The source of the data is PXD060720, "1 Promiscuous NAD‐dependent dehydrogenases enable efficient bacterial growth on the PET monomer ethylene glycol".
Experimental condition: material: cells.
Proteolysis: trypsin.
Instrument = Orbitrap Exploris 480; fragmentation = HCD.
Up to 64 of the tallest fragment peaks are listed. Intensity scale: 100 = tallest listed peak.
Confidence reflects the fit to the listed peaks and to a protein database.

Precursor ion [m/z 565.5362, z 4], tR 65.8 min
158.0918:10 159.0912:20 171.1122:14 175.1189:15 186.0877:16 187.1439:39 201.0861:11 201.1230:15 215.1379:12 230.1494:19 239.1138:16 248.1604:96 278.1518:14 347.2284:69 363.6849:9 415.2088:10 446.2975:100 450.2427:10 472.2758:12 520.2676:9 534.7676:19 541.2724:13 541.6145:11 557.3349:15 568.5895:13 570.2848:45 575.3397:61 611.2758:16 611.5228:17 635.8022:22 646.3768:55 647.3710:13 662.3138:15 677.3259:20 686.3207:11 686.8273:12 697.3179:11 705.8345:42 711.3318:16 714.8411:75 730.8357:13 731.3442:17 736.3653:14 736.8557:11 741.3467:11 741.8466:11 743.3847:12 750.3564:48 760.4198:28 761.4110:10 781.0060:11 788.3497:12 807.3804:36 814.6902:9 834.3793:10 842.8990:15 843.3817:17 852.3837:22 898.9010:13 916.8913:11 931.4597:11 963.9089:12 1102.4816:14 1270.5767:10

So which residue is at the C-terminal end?
K = lysine.

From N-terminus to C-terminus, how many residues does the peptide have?
20 residues long.

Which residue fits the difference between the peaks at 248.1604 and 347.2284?
Gap of 99.0680 observed, consistent with residue mass 99.0684 for valine (V).

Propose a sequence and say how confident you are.
KTEISWWHAMTGANAEVVTK (very strong)

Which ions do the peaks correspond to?
446.2975: y4, 248.1604: y2, 714.8411: b12++, 347.2284: y3, 575.3397: y5, 646.3768: y6, 750.3564: b13++, 570.2848: b9++, 705.8345: b12-H2O++, 807.3804: b14++, 760.4198: y7, 635.8022: b10++, 159.0912: immonium W, 677.3259: y18+++, 534.7676: b8++, 230.1494: b2, 186.0877: internal-AN, 201.1230: internal-IS, 842.8990: b15++, 557.3349: y5-H2O, 898.9010: b16-NH3++, 472.2758: b4, 215.1379: y4-NH3++, 201.0861: internal-AE, 741.8466: b13-NH3++, 931.4597: b7, 741.3467: b13-H2O++, 834.3793: b15-NH3++, 158.0918: internal-AN-CO

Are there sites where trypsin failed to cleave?
1: after K1.